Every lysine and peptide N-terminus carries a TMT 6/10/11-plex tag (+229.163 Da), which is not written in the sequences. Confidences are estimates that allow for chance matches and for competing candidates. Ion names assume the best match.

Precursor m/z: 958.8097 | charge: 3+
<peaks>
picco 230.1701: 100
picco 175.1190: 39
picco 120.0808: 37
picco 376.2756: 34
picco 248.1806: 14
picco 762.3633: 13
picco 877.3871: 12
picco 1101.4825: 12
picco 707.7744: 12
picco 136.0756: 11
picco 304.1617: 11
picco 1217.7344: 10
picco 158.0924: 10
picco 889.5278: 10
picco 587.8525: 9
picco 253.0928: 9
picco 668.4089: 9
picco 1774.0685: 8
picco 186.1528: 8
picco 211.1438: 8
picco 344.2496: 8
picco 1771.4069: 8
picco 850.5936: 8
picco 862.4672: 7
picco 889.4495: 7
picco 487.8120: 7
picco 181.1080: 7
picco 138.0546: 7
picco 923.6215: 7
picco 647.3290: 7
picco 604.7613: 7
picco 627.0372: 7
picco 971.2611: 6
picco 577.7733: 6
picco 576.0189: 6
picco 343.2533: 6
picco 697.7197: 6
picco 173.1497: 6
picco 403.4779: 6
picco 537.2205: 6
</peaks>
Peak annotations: 230.17 [intact tag], 175.12 [y1], 120.08 [imm. F], 762.36 [y6], 877.39 [y7], 1101.48 [y9], 304.16 [y2], 158.09 [y1-NH3], 889.53 [b5], 587.85 [b8++], 668.41 [b3-NH3], 647.33 [y5]
Call: RIWFGIATAHDFESHDDITEER
Posterior probability: 90%
Mods: only the fixed ones | Precursor mass error: +4.8 ppm | Explained intensity: 52% | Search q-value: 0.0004 | Residues whose order the peaks leave open: R1-G5, I6-T8, A9-E13, S14-H15, I18-E20

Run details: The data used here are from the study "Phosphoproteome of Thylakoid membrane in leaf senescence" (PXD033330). The origin of the sample is Arabidopsis thaliana. The study asks how the thylakoid kinase STN7 affects leaf senescence in Arabidopsis. Thylakoid membrane proteomes and phosphoproteomes from wild type and stn7 mutant leaves across senescence were compared using 6-plex TMT labelling, with all conditions mixed in each run. Recorded for this sample: material: leaf thylakoid membrane; extract: phosphopeptides (Fe3+-NTA IMAC enrichment); fraction: 03. Enzymatic digestion was performed using trypsin. The data come from Q Exactive.